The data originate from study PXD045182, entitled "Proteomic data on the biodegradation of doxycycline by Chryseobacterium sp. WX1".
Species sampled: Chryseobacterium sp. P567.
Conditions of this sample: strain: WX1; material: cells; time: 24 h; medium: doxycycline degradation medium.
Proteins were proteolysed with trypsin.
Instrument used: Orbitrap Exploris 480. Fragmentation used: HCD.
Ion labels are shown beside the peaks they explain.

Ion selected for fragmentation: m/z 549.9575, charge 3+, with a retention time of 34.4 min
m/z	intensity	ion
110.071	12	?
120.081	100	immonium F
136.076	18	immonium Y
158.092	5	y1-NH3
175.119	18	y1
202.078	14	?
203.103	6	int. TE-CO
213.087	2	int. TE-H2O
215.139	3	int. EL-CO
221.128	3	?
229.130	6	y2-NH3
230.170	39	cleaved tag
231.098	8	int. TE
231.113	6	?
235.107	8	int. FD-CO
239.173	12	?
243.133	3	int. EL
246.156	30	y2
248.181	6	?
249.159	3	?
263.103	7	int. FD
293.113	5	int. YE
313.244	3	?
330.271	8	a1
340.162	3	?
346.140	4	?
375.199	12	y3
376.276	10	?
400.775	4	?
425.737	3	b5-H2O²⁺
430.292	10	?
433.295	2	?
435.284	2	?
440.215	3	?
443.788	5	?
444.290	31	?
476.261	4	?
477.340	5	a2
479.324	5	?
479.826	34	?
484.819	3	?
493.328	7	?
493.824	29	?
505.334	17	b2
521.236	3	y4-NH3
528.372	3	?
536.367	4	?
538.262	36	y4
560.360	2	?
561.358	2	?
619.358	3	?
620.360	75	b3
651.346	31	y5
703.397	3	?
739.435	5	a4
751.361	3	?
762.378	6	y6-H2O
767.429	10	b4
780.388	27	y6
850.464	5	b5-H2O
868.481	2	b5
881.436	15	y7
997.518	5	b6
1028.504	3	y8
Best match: K(+229.16)FDFTELYEAR
ID confidence: 0.95
Mods: a TMT 6/10/11-plex tag on K1; Chemical formula: C74[13C]4H115N16[15N]O22; Precursor error: -0.0 ppm; Intensity explained: 69%; Backbone bonds with an ion: 9 of 10; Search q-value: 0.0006